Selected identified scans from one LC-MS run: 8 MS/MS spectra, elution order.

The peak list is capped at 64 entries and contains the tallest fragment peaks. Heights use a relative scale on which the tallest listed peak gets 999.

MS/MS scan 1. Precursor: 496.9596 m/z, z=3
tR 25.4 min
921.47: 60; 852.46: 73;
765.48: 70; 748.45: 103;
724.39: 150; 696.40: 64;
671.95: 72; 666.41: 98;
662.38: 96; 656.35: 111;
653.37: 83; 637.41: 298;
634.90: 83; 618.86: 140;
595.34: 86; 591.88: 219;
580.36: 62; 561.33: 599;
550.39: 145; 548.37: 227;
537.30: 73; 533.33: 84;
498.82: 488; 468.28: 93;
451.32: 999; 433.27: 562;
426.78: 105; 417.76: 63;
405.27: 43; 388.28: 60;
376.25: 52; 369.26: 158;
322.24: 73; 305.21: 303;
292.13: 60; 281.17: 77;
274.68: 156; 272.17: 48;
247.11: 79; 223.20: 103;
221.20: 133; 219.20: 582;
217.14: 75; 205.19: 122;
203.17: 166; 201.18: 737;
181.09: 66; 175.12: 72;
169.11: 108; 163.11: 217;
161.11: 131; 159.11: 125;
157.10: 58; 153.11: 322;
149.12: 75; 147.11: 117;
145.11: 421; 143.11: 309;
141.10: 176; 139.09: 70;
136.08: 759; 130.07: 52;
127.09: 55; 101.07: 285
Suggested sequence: [iTRAQ8plex]-QQYQSVK[iTRAQ8plex] 99%
Peaks accounted for:
921.47: 60 (b5-H2O); 852.46: 73 (b4);
765.48: 70 (y4); 748.45: 103 (y4-NH3);
724.39: 150 (b3); 696.40: 64 (a3);
671.95: 72 (none); 666.41: 98 (none);
662.38: 96 (none); 656.35: 111 (none);
653.37: 83 (none); 637.41: 298 (none);
634.90: 83 (none); 618.86: 140 (none);
595.34: 86 (none); 591.88: 219 (none);
580.36: 62 (none); 561.33: 599 (b2);
550.39: 145 (y2); 548.37: 227 (none);
537.30: 73 (none); 533.33: 84 (a2);
498.82: 488 (none); 468.28: 93 (none);
451.32: 999 (y1); 433.27: 562 (b1);
426.78: 105 (none); 417.76: 63 (none);
405.27: 43 (a1); 388.28: 60 (none);
376.25: 52 (none); 369.26: 158 (none);
322.24: 73 (none); 305.21: 303 (tag ion);
292.13: 60 (none); 281.17: 77 (none);
274.68: 156 (none); 272.17: 48 (none);
247.11: 79 (none); 223.20: 103 (none);
221.20: 133 (none); 219.20: 582 (none);
217.14: 75 (none); 205.19: 122 (none);
203.17: 166 (none); 201.18: 737 (none);
181.09: 66 (none); 175.12: 72 (none);
169.11: 108 (none); 163.11: 217 (none);
161.11: 131 (none); 159.11: 125 (none);
157.10: 58 (none); 153.11: 322 (none);
149.12: 75 (none); 147.11: 117 (none);
145.11: 421 (none); 143.11: 309 (none);
141.10: 176 (none); 139.09: 70 (none);
136.08: 759 (imm Y); 130.07: 52 (none);
127.09: 55 (none); 101.07: 285 (none)

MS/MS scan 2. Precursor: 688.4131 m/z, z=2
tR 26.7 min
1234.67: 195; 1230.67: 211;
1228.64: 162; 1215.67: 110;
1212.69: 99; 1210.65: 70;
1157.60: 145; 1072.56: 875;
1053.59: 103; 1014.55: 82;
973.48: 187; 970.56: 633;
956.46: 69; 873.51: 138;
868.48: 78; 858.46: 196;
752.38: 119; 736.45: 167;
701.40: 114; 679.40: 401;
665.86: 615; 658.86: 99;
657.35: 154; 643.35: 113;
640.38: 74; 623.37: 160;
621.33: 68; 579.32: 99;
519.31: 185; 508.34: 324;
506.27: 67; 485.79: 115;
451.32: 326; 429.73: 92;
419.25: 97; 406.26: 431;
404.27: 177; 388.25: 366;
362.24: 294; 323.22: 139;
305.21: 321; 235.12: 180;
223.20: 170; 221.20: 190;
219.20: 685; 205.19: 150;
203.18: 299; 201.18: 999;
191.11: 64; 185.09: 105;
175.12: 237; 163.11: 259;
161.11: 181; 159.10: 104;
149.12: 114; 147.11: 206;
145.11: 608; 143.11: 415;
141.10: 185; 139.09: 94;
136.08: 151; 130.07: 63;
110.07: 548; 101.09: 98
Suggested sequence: [iTRAQ8plex]-TPHLDGK[iTRAQ8plex] 99%
Peaks accounted for:
1234.67: 195 (none); 1230.67: 211 (none);
1228.64: 162 (none); 1215.67: 110 (none);
1212.69: 99 (none); 1210.65: 70 (none);
1157.60: 145 (none); 1072.56: 875 (none);
1053.59: 103 (none); 1014.55: 82 (none);
973.48: 187 (none); 970.56: 633 (y6);
956.46: 69 (none); 873.51: 138 (y5);
868.48: 78 (b5); 858.46: 196 (none);
752.38: 119 (none); 736.45: 167 (y4);
701.40: 114 (none); 679.40: 401 (none);
665.86: 615 (none); 658.86: 99 (none);
657.35: 154 (none); 643.35: 113 (none);
640.38: 74 (b3); 623.37: 160 (y3);
621.33: 68 (none); 579.32: 99 (none);
519.31: 185 (none); 508.34: 324 (y2);
506.27: 67 (none); 485.79: 115 (y6^2+);
451.32: 326 (y1); 429.73: 92 (none);
419.25: 97 (none); 406.26: 431 (b1);
404.27: 177 (none); 388.25: 366 (none);
362.24: 294 (none); 323.22: 139 (none);
305.21: 321 (tag ion); 235.12: 180 (none);
223.20: 170 (none); 221.20: 190 (none);
219.20: 685 (none); 205.19: 150 (none);
203.18: 299 (none); 201.18: 999 (none);
191.11: 64 (none); 185.09: 105 (none);
175.12: 237 (none); 163.11: 259 (none);
161.11: 181 (none); 159.10: 104 (none);
149.12: 114 (none); 147.11: 206 (none);
145.11: 608 (none); 143.11: 415 (none);
141.10: 185 (none); 139.09: 94 (none);
136.08: 151 (none); 130.07: 63 (none);
110.07: 548 (none); 101.09: 98 (none)

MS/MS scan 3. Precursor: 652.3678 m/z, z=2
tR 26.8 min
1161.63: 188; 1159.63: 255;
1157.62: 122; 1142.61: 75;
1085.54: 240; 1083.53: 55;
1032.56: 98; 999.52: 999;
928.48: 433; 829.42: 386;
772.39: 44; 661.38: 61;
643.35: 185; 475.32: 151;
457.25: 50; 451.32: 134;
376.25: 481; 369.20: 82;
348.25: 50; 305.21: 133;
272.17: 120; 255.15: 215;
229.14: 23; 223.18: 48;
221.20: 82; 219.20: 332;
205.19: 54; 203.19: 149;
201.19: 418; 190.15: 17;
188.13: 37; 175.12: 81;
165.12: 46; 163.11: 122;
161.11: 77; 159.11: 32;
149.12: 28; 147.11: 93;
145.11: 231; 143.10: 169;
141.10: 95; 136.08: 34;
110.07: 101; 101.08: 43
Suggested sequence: [iTRAQ8plex]-AVGESVANPR 99%
Peaks accounted for:
1161.63: 188 (none); 1159.63: 255 (none);
1157.62: 122 (none); 1142.61: 75 (none);
1085.54: 240 (none); 1083.53: 55 (none);
1032.56: 98 (b8); 999.52: 999 (none);
928.48: 433 (y9); 829.42: 386 (y8);
772.39: 44 (y7); 661.38: 61 (b4);
643.35: 185 (y6); 475.32: 151 (b2);
457.25: 50 (y4); 451.32: 134 (none);
376.25: 481 (b1); 369.20: 82 (none);
348.25: 50 (a1); 305.21: 133 (tag ion);
272.17: 120 (y2); 255.15: 215 (y2-NH3);
229.14: 23 (none); 223.18: 48 (none);
221.20: 82 (none); 219.20: 332 (none);
205.19: 54 (none); 203.19: 149 (none);
201.19: 418 (none); 190.15: 17 (none);
188.13: 37 (none); 175.12: 81 (y1);
165.12: 46 (none); 163.11: 122 (none);
161.11: 77 (none); 159.11: 32 (none);
149.12: 28 (none); 147.11: 93 (none);
145.11: 231 (none); 143.10: 169 (none);
141.10: 95 (none); 136.08: 34 (none);
110.07: 101 (none); 101.08: 43 (none)

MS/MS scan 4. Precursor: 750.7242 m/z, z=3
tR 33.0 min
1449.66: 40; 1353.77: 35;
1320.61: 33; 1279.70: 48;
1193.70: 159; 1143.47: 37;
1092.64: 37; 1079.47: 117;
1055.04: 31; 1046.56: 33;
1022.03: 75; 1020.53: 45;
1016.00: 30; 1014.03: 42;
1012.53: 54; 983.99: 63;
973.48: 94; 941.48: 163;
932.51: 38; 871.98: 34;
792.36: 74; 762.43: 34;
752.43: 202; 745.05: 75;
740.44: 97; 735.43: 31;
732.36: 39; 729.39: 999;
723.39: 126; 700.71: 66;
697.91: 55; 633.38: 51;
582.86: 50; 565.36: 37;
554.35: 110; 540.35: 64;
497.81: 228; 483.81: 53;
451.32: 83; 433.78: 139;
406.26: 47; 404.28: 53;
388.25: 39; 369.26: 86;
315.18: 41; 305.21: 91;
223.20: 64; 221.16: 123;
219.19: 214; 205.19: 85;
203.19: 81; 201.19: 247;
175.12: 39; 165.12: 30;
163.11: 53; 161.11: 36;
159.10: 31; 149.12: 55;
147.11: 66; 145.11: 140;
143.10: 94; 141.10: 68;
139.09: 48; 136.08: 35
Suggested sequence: [iTRAQ8plex]-K[iTRAQ8plex]EQLGTEGYQEM[Oxidation]GR 99%
Peaks accounted for:
1449.66: 40 (y13-CH4SO); 1353.77: 35 (none);
1320.61: 33 (y12-CH4SO); 1279.70: 48 (none);
1193.70: 159 (none); 1143.47: 37 (y10);
1092.64: 37 (none); 1079.47: 117 (y10-CH4SO);
1055.04: 31 (none); 1046.56: 33 (none);
1022.03: 75 (none); 1020.53: 45 (none);
1016.00: 30 (none); 1014.03: 42 (none);
1012.53: 54 (none); 983.99: 63 (none);
973.48: 94 (none); 941.48: 163 (none);
932.51: 38 (none); 871.98: 34 (b10^2+);
792.36: 74 (y7-CH4SO); 762.43: 34 (none);
752.43: 202 (none); 745.05: 75 (precursor-NH3^3+);
740.44: 97 (none); 735.43: 31 (none);
732.36: 39 (none); 729.39: 999 (precursor-CH4SO^3+);
723.39: 126 (none); 700.71: 66 (none);
697.91: 55 (b7^2+); 633.38: 51 (b6^2+);
582.86: 50 (b5^2+); 565.36: 37 (none);
554.35: 110 (b4^2+); 540.35: 64 (none);
497.81: 228 (b3^2+); 483.81: 53 (none);
451.32: 83 (none); 433.78: 139 (b2^2+);
406.26: 47 (none); 404.28: 53 (none);
388.25: 39 (none); 369.26: 86 (b1^2+);
315.18: 41 (y3-CH4SO); 305.21: 91 (tag ion);
223.20: 64 (none); 221.16: 123 (none);
219.19: 214 (none); 205.19: 85 (none);
203.19: 81 (none); 201.19: 247 (none);
175.12: 39 (y1); 165.12: 30 (none);
163.11: 53 (none); 161.11: 36 (none);
159.10: 31 (none); 149.12: 55 (none);
147.11: 66 (none); 145.11: 140 (none);
143.10: 94 (none); 141.10: 68 (none);
139.09: 48 (none); 136.08: 35 (imm Y)

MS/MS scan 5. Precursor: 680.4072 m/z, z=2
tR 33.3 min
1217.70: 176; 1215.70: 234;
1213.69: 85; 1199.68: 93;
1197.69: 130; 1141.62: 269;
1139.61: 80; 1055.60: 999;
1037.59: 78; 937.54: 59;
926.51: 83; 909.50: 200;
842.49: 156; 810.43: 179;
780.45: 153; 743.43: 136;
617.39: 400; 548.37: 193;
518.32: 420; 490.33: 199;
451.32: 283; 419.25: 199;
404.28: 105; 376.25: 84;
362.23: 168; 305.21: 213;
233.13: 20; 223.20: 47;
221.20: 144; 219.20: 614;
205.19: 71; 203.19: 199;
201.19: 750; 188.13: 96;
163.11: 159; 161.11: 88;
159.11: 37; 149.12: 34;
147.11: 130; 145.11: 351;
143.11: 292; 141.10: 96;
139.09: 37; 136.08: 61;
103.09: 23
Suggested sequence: [iTRAQ8plex]-GGVVYEK[iTRAQ8plex] 99%
Peaks accounted for:
1217.70: 176 (none); 1215.70: 234 (none);
1213.69: 85 (none); 1199.68: 93 (none);
1197.69: 130 (none); 1141.62: 269 (none);
1139.61: 80 (none); 1055.60: 999 (none);
1037.59: 78 (none); 937.54: 59 (none);
926.51: 83 (none); 909.50: 200 (b6);
842.49: 156 (y4); 810.43: 179 (none);
780.45: 153 (b5); 743.43: 136 (y3);
617.39: 400 (b4); 548.37: 193 (none);
518.32: 420 (b3); 490.33: 199 (a3);
451.32: 283 (y1); 419.25: 199 (b2);
404.28: 105 (none); 376.25: 84 (none);
362.23: 168 (b1); 305.21: 213 (tag ion);
233.13: 20 (none); 223.20: 47 (none);
221.20: 144 (none); 219.20: 614 (none);
205.19: 71 (none); 203.19: 199 (none);
201.19: 750 (none); 188.13: 96 (none);
163.11: 159 (none); 161.11: 88 (none);
159.11: 37 (none); 149.12: 34 (none);
147.11: 130 (none); 145.11: 351 (none);
143.11: 292 (none); 141.10: 96 (none);
139.09: 37 (none); 136.08: 61 (imm Y);
103.09: 23 (none)

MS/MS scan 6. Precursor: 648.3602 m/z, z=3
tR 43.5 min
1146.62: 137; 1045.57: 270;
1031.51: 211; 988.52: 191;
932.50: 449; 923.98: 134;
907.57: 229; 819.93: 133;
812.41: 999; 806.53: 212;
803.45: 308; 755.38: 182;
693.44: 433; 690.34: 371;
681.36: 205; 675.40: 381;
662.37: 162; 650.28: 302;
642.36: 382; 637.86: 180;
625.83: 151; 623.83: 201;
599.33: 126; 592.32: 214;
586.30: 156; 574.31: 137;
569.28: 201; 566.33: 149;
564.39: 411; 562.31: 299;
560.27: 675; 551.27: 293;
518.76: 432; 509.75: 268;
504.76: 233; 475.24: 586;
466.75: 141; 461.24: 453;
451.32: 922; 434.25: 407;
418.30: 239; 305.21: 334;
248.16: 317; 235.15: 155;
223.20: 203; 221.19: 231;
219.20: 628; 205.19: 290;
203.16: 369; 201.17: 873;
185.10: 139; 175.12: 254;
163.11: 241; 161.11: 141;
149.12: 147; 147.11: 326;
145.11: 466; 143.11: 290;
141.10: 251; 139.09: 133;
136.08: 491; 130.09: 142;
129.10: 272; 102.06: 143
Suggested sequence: [iTRAQ8plex]-EASYGHSTLEIK[iTRAQ8plex] 99%
Peaks accounted for:
1146.62: 137 (none); 1045.57: 270 (none);
1031.51: 211 (none); 988.52: 191 (none);
932.50: 449 (none); 923.98: 134 (none);
907.57: 229 (y5); 819.93: 133 (none);
812.41: 999 (b5); 806.53: 212 (y4);
803.45: 308 (none); 755.38: 182 (b4);
693.44: 433 (y3); 690.34: 371 (b10^2+);
681.36: 205 (none); 675.40: 381 (none);
662.37: 162 (none); 650.28: 302 (none);
642.36: 382 (precursor-H2O^3+); 637.86: 180 (none);
625.83: 151 (none); 623.83: 201 (none);
599.33: 126 (none); 592.32: 214 (b3);
586.30: 156 (none); 574.31: 137 (b3-H2O);
569.28: 201 (b8^2+); 566.33: 149 (y7^2+);
564.39: 411 (none); 562.31: 299 (none);
560.27: 675 (b8-H2O^2+); 551.27: 293 (none);
518.76: 432 (b7^2+); 509.75: 268 (b7-H2O^2+);
504.76: 233 (none); 475.24: 586 (b6^2+);
466.75: 141 (none); 461.24: 453 (none);
451.32: 922 (y1); 434.25: 407 (b1);
418.30: 239 (none); 305.21: 334 (tag ion);
248.16: 317 (none); 235.15: 155 (none);
223.20: 203 (none); 221.19: 231 (none);
219.20: 628 (none); 205.19: 290 (none);
203.16: 369 (none); 201.17: 873 (none);
185.10: 139 (none); 175.12: 254 (none);
163.11: 241 (none); 161.11: 141 (none);
149.12: 147 (none); 147.11: 326 (none);
145.11: 466 (none); 143.11: 290 (none);
141.10: 251 (none); 139.09: 133 (none);
136.08: 491 (none); 130.09: 142 (none);
129.10: 272 (none); 102.06: 143 (none)

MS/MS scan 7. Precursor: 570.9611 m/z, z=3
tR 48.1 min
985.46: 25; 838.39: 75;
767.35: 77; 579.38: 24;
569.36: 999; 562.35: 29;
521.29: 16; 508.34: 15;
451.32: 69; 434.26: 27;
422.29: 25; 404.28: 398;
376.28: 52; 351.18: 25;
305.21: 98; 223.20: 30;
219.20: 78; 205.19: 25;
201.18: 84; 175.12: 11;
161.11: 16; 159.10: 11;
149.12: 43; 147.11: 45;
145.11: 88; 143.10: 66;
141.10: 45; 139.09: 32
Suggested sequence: [iTRAQ8plex]-ESMDAFM[Oxidation]QK[iTRAQ8plex] 90%
Peaks accounted for:
985.46: 25 (b6); 838.39: 75 (b5);
767.35: 77 (b4); 579.38: 24 (y2);
569.36: 999 (none); 562.35: 29 (y2-NH3);
521.29: 16 (b2); 508.34: 15 (none);
451.32: 69 (y1); 434.26: 27 (b1);
422.29: 25 (none); 404.28: 398 (none);
376.28: 52 (none); 351.18: 25 (none);
305.21: 98 (tag ion); 223.20: 30 (none);
219.20: 78 (none); 205.19: 25 (none);
201.18: 84 (none); 175.12: 11 (none);
161.11: 16 (none); 159.10: 11 (none);
149.12: 43 (none); 147.11: 45 (none);
145.11: 88 (none); 143.10: 66 (none);
141.10: 45 (none); 139.09: 32 (none)

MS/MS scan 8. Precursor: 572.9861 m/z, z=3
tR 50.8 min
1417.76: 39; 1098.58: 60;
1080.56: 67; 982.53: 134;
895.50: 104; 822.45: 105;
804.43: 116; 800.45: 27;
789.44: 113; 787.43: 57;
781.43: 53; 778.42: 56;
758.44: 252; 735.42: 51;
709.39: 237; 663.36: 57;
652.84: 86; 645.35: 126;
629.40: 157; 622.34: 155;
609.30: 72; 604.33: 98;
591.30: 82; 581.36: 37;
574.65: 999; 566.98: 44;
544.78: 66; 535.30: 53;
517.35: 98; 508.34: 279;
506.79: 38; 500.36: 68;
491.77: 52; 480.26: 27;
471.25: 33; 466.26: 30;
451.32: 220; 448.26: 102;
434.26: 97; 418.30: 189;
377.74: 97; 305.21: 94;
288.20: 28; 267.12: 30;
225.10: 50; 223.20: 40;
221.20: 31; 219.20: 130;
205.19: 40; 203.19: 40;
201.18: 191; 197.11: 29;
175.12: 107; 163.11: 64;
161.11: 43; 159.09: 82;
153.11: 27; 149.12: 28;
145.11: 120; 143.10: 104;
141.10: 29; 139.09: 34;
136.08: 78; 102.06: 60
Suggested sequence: [iTRAQ8plex]-ETSISHEELVLR 99%
Peaks accounted for:
1417.76: 39 (none); 1098.58: 60 (none);
1080.56: 67 (none); 982.53: 134 (y8);
895.50: 104 (y7); 822.45: 105 (b5);
804.43: 116 (none); 800.45: 27 (none);
789.44: 113 (none); 787.43: 57 (none);
781.43: 53 (none); 778.42: 56 (none);
758.44: 252 (y6); 735.42: 51 (b4);
709.39: 237 (none); 663.36: 57 (none);
652.84: 86 (none); 645.35: 126 (none);
629.40: 157 (y5); 622.34: 155 (b3);
609.30: 72 (b8^2+); 604.33: 98 (b3-H2O);
591.30: 82 (none); 581.36: 37 (none);
574.65: 999 (none); 566.98: 44 (precursor-H2O^3+);
544.78: 66 (b7^2+); 535.30: 53 (b2);
517.35: 98 (none); 508.34: 279 (none);
506.79: 38 (none); 500.36: 68 (y4);
491.77: 52 (y8^2+); 480.26: 27 (b6^2+);
471.25: 33 (b6-H2O^2+); 466.26: 30 (none);
451.32: 220 (none); 448.26: 102 (y7^2+);
434.26: 97 (b1); 418.30: 189 (none);
377.74: 97 (none); 305.21: 94 (tag ion);
288.20: 28 (y2); 267.12: 30 (none);
225.10: 50 (none); 223.20: 40 (none);
221.20: 31 (none); 219.20: 130 (none);
205.19: 40 (none); 203.19: 40 (none);
201.18: 191 (none); 197.11: 29 (none);
175.12: 107 (y1); 163.11: 64 (none);
161.11: 43 (none); 159.09: 82 (none);
153.11: 27 (none); 149.12: 28 (none);
145.11: 120 (none); 143.10: 104 (none);
141.10: 29 (none); 139.09: 34 (none);
136.08: 78 (none); 102.06: 60 (none)

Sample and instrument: Organisms in this study: Lupinus albus and Lupinus mutabilis. Sample details: material: embryonic axes; time: 96 h in vitro culture; medium: Heller medium. Digestion enzyme: trypsin. Spectrometer: Q Exactive.